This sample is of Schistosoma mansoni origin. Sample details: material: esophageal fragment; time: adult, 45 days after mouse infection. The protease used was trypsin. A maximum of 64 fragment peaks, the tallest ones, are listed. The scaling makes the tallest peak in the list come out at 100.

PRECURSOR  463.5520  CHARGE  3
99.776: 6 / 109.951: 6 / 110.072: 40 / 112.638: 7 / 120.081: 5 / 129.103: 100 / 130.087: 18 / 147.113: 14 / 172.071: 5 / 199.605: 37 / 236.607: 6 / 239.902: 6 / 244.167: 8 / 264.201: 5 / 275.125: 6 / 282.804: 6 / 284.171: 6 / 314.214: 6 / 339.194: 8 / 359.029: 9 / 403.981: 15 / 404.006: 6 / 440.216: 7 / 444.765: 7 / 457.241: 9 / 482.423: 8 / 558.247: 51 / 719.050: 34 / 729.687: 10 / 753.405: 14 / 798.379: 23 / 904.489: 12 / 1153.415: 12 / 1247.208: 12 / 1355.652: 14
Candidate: KVDNM[+15.9949]NLC[+57.0215]NHK
Confidence: 0.90
Intensity explained: 46%
Measured neutral mass: 1387.634 Da
Peak labels: y1-H2O at 129.103, y4 at 558.247, imm(H) at 110.072, y1-NH3 at 130.087, y1 at 147.113, b4 at 457.241, b4-NH3 at 440.216, y2 at 284.171